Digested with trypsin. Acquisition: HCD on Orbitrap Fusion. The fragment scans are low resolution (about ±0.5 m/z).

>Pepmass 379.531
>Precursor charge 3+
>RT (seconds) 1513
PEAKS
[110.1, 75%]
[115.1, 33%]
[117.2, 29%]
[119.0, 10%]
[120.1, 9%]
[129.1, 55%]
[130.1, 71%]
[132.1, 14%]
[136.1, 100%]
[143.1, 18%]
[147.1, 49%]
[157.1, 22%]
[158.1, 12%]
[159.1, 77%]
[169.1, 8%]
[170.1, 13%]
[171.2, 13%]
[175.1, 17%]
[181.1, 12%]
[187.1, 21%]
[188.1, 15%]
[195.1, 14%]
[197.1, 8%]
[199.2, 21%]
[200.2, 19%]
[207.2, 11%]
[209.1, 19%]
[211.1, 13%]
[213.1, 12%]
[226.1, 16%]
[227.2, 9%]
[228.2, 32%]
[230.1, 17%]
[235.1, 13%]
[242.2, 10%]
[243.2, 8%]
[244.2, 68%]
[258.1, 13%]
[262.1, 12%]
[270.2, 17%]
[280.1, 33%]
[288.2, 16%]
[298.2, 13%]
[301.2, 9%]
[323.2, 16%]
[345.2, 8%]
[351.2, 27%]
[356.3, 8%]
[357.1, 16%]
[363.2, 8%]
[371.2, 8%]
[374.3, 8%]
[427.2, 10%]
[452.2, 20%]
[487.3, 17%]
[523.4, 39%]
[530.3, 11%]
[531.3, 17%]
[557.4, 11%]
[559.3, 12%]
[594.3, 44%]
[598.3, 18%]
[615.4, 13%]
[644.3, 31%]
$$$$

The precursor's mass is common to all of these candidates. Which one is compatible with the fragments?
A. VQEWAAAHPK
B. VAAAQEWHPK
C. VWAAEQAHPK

A fits best. Match counts for b and y ions: 9 for A, 4 for B and 5 for C.

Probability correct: 99%
Fragment annotation: W immonium (159.1) | H immonium (110.1) | y1-NH3 (130.1) | y2 (244.2) | y1-H2O (129.1) | y1 (147.1) | y6 (594.3) | y5 (523.4) | b2 (228.2) | y4 (452.2) | y2-H2O (226.1) | b3 (357.1) | b2-NH3 (211.1) | y5++ (262.1) | y3-H2O (363.2)